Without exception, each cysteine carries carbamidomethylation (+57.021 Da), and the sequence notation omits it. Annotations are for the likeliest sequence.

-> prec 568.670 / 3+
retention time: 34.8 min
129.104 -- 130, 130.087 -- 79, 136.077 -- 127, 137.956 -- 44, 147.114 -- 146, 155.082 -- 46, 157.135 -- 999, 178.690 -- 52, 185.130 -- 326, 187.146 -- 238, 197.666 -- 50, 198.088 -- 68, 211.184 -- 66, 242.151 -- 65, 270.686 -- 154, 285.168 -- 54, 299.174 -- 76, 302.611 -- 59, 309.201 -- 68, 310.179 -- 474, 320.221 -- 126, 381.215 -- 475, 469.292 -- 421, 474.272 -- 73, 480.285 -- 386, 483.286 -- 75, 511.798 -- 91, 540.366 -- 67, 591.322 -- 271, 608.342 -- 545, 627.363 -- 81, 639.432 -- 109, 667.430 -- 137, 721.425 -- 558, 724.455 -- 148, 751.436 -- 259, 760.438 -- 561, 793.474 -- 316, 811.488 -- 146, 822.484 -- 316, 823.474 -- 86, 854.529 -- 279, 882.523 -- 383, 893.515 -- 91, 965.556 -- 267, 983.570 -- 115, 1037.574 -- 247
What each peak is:
  147.114 y1
  310.179 y2
  381.215 y3
  480.285 y4
  608.342 y5
  721.425 y6
  822.484 y7
  893.515 y8
  1037.574 y10
  760.438 y14++
  185.130 b2
  469.292 b4
  667.430 b6
  724.455 b7
  811.488 b8
  882.523 b9
  983.570 b10
  129.104 y1-H2O
  130.087 y1-NH3
  591.322 y5-NH3
  751.436 y14-H2O++
  793.474 b8-H2O
  965.556 b10-H2O
  483.286 b10-H2O++
  157.135 a2
  639.432 a6
  854.529 a9
  242.151 internal IQ
  285.168 internal QR
  299.174 internal QVA
  136.077 imm(Y)
Sequence: AIQRVVGSATLQVAYK
Certainty: firm, 99%
Modifications: none; Formula: C76H130N22O22; Monoisotopic mass: 1702.9730 Da; Matched intensity: 86%; Neutral mass: 1702.988 Da; Order not fixed by the main ion series: A1-I2, Q3-R4

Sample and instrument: In terms of species, the sample is from Homo sapiens. The digestion used trypsin. Fragmented using HCD.